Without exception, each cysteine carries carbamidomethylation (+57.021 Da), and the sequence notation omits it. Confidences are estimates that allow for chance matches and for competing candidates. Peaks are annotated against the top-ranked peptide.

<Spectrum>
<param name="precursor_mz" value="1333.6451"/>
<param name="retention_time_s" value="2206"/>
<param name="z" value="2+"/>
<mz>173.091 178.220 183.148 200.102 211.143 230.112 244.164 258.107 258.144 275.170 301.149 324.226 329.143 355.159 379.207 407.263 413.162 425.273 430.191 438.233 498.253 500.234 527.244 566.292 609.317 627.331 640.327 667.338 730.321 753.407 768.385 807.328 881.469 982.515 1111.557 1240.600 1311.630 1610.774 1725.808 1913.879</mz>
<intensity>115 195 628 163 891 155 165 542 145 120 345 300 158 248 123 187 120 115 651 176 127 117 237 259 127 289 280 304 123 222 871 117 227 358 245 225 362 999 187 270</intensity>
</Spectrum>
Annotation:
275.17 y2 +QK
438.23 y3 +Y
566.29 y4 +Q
667.34 y5 +T
768.39 y6 +T
881.47 y7 +I
982.52 y8 +T
1111.56 y9 +E
1240.60 y10 +E
1311.63 y11 +A
1610.77 y14 +PTT
1725.81 y15 +D
1913.88 y17 +ST
173.09 b2 +TA
301.15 b3 +Q
430.19 b4 +E
527.24 b5 +P
640.33 b6 +I
753.41 b7 +I
258.14 y2-NH3
413.16 b4-NH3
183.15 int PI-CO
200.10 int AQ
211.14 int PI
230.11 int TQ
258.11 int QE
324.23 int PII
329.14 int AQE
355.16 int QEP
500.23 int PTTAE
627.33 int PIISTD
Possible sequences:
- TAQEPIISTDPTTAEETITTQYQK | 0.99
PTMs: none | Formula: C114H184N28O45 | Matched intensity: 89% | Backbone bonds with an ion: 18 of 23 | From protein: Translation initiation factor IF-2 (infB, A5FJF9) | Precursor neutral mass: 2665.276 Da

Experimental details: Sample species: Flavobacterium johnsoniae UW101. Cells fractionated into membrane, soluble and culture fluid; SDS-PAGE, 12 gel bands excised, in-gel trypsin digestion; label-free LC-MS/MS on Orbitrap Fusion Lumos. Experimental condition: strain: UW101; material: soluble fraction; extract: SDS-PAGE gel bands, trypsin digest. Enzyme: trypsin. Tandem mass spectra were obtained on Orbitrap Fusion Lumos.